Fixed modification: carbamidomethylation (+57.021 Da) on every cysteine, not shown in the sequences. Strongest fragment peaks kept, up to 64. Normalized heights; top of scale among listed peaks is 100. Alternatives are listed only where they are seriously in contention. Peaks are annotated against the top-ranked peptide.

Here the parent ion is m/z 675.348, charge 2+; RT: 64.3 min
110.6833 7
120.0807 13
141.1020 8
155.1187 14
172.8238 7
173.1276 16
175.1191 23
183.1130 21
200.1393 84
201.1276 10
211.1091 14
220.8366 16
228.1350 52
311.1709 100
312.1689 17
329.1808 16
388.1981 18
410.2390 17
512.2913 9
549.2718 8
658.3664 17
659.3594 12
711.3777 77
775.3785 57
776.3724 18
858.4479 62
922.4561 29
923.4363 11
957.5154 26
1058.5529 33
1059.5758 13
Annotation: 120.08 imm. F, 175.12 y1, 200.14 a2, 211.11 b2-NH3, 228.14 b2, 311.17 b3-H2O, 329.18 b3, 388.20 y6++, 410.24 b4-H2O, 549.27 y4, 711.38 y6-CH4SO, 775.38 y6, 858.45 y7-CH4SO, 922.46 y7, 957.52 y8-CH4SO
Matches: {"NLTVFPENM[+15.9949]IR": "99%"}
Mods: oxidation on M9 | Theoretical neutral mass: 1348.6809 Da | Intensity explained: 72% | Bond coverage: 6 of 10 | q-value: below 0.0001

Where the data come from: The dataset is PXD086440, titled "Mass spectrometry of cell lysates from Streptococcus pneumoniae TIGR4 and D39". Organisms in this study: Streptococcus pneumoniae TIGR4 and Streptococcus pneumoniae D39. Proteins were proteolysed with trypsin. The spectra were recorded on Q Exactive HF.